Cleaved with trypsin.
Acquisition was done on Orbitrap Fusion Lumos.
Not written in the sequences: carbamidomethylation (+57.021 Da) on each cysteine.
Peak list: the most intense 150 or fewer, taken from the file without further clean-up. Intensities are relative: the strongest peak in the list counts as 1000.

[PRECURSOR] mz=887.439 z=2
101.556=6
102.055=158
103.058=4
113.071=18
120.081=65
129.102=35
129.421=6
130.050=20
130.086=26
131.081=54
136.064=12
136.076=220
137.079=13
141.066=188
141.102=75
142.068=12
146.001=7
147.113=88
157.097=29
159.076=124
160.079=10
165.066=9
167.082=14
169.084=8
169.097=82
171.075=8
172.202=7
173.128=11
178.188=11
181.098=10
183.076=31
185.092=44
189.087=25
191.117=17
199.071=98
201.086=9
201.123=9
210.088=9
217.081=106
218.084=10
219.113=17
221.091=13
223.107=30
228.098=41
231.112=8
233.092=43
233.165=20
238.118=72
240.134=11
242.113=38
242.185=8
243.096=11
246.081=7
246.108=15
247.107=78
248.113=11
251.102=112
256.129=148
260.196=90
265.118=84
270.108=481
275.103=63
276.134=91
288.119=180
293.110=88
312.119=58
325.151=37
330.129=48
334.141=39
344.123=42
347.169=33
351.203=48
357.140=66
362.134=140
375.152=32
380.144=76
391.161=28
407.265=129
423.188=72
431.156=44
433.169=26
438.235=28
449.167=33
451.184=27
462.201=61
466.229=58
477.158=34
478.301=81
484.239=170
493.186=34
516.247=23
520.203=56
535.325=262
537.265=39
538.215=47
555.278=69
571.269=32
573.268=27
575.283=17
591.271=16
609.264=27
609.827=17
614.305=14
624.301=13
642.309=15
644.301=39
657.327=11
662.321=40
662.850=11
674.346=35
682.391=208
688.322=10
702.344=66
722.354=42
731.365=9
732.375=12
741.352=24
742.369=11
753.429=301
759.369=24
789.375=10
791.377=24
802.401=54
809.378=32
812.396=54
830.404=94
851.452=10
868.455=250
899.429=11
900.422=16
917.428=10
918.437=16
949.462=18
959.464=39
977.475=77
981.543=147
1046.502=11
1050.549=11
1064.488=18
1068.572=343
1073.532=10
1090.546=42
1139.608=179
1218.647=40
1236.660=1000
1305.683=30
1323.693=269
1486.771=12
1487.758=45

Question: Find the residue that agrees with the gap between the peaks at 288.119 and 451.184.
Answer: The spacing comes out at 163.065. That corresponds to tyrosine (Y), residue mass 163.063.

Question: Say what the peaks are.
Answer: y1 at 147.113; y2 at 260.196; y3 at 407.265; y4 at 478.301; y5 at 535.325; y6 at 682.391; y7 at 753.429; y8 at 868.455; y9 at 981.543; y10 at 1068.572; y11 at 1139.608; y12 at 1236.660; y13 at 1323.693; b2 at 159.076; b3 at 288.119; b4 at 451.184; b5 at 538.215; y1-H2O at 129.102; y1-NH3 at 130.086; y2-H2O at 242.185; y12-H2O at 1218.647; y12-H2O²⁺ at 609.827; y13-H2O at 1305.683; b2-H2O at 141.066; b3-H2O at 270.108; b4-H2O at 433.169; b5-H2O at 520.203; a2 at 131.081; a4 at 423.188; int(PA-CO) at 141.102; int(SP-CO) at 157.097; int(SP-H2O) at 167.082; int(PA) at 169.097; int(SL-CO) at 173.128; int(SP) at 185.092; int(SE-CO) at 189.087; int(AF-CO) at 191.117; int(SE-H2O) at 199.071; int(SL) at 201.123; int(SE) at 217.081; int(AF) at 219.113; int(YS-CO) at 223.107; int(YS-H2O) at 233.092; int(SPA-H2O) at 238.118; int(YS) at 251.102; int(SPA) at 256.129; int(AFG) at 276.134; int(DAF) at 334.141; int(AFGA) at 347.169; int(SEY-H2O) at 362.134; int(SEY) at 380.144; int(DAFG) at 391.161; int(PASLD) at 484.239; int(PASLDA) at 555.278; immonium E at 102.055; immonium F at 120.081; immonium Y at 136.076; immonium E M+1 at 103.058; immonium Y M+1 at 137.079; b2-H2O M+1 at 142.068; b2 M+1 at 160.079; int(SE) M+1 at 218.084

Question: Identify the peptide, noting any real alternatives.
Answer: ASEYSPASLDAFGAFLK
Est. probability: 99%
Other contenders: none

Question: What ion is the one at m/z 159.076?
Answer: Assignment for m/z 159.076: b2, i.e. the first 2 residues (AS), charge 1+.